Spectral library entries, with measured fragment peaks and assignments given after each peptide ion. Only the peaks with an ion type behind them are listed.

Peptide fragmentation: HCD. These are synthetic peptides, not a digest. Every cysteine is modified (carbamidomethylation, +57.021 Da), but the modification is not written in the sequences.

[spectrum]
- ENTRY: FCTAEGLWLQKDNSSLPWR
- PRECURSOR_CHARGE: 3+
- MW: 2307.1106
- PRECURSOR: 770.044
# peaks
peak 120.081 / 13 "imm(F)"
peak 175.119 / 1 "y1"
peak 280.112 / 7 "a2"
peak 308.106 / 37 "b2"
peak 391.145 / 2 "b3-H2O"
peak 409.154 / 7 "b3"
peak 458.251 / 11 "y3"
peak 462.177 / 4 "b4-H2O"
peak 480.191 / 3 "b4"
peak 551.787 / 7 "y9^2"
peak 571.336 / 2 "y4"
peak 607.307 / 2 "y10-NH3^2"
peak 609.232 / 4 "b5"
peak 615.813 / 5 "y10^2"
peak 658.371 / 5 "y5"
peak 672.358 / 8 "y11^2"
peak 721.023 / 8 "y18^3"
peak 725.345 / 2 "b12^2"
peak 745.398 / 4 "y6"
peak 756.887 / 1 "y12-NH3^2"
peak 761.336 / 2 "b7-H2O"
peak 764.042 / 23 "p-H2O^3"
peak 765.397 / 18 "y12^2"
peak 779.340 / 3 "b7"
peak 782.368 / 2 "b13^2"
peak 821.940 / 4 "y13^2"
peak 850.451 / 27 "y14^2"
peak 859.446 / 4 "y7"
peak 905.962 / 2 "y15-H2O^2"
peak 914.972 / 21 "y15^2"
peak 941.982 / 2 "y16-NH3^2"
peak 950.491 / 30 "y16^2"
peak 965.414 / 2 "b8"
peak 974.468 / 5 "y8"
peak 992.013 / 3 "y17-H2O^2"
peak 992.506 / 5 "y17-NH3^2"
peak 1001.015 / 100 "y17^2"
peak 1072.516 / 1 "y18-NH3^2"
peak 1081.029 / 8 "y18^2"
peak 1102.568 / 2 "y9"
peak 1230.624 / 2 "y10"
ID confidence: 99%

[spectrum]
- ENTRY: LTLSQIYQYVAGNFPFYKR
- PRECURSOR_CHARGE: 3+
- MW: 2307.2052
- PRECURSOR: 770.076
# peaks
peak 120.081 / 16 "imm(F)"
peak 173.129 / 10 "int LS-CO"
peak 175.119 / 18 "y1"
peak 187.145 / 26 "a2"
peak 197.128 / 10 "b2-H2O"
peak 201.124 / 11 "int LS"
peak 215.139 / 22 "b2"
peak 310.212 / 18 "b3-H2O"
peak 525.302 / 8 "b5-H2O"
peak 599.829 / 8 "y10^2"
peak 681.354 / 9 "y11^2"
peak 698.697 / 15 "y17^3"
peak 710.397 / 17 "y5"
peak 745.384 / 17 "y12^2"
peak 764.072 / 27 "p-H2O^3"
peak 826.911 / 61 "y13^2"
peak 883.455 / 39 "y14^2"
peak 947.488 / 26 "y15^2"
peak 991.000 / 100 "y16^2"
peak 1028.527 / 19 "y8"
peak 1047.545 / 86 "y17^2"
peak 1082.537 / 9 "y9-NH3"
peak 1089.557 / 10 "y18-NH3^2"
peak 1098.070 / 14 "y18^2"
peak 1098.566 / 34 "y18^2 isotope"
peak 1198.646 / 10 "y10"
ID confidence: 99%

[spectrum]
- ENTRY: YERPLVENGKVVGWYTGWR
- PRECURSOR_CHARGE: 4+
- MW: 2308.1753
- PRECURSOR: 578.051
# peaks
peak 136.076 / 29 "imm(Y)"
peak 159.091 / 9 "imm(W)"
peak 260.138 / 10 "y4^2"
peak 341.668 / 11 "y5^2"
peak 379.714 / 7 "b6^2"
peak 418.219 / 29 "y3"
peak 444.233 / 6 "b7^2"
peak 449.211 / 4 "b3"
peak 519.267 / 53 "y4"
peak 543.290 / 9 "b14^3"
peak 573.549 / 64 "p-H2O^4"
peak 573.799 / 100 "p-NH3^4"
peak 631.328 / 5 "b16^3"
peak 631.662 / 7 "b16^3 isotope"
peak 659.351 / 12 "b5"
peak 673.034 / 5 "y17^3"
peak 682.331 / 17 "y5"
peak 711.862 / 10 "y12^2"
peak 721.392 / 16 "b13^2"
peak 758.419 / 11 "b6"
peak 767.385 / 4 "y13-H2O^2"
peak 767.885 / 5 "y13-H2O^2 isotope"
peak 776.390 / 12 "y13^2"
peak 805.921 / 4 "b14-NH3^2"
peak 814.434 / 41 "b14^2"
peak 887.461 / 4 "b7"
peak 895.964 / 9 "b15^2"
peak 896.467 / 12 "b15^2 isotope"
ID confidence: 99%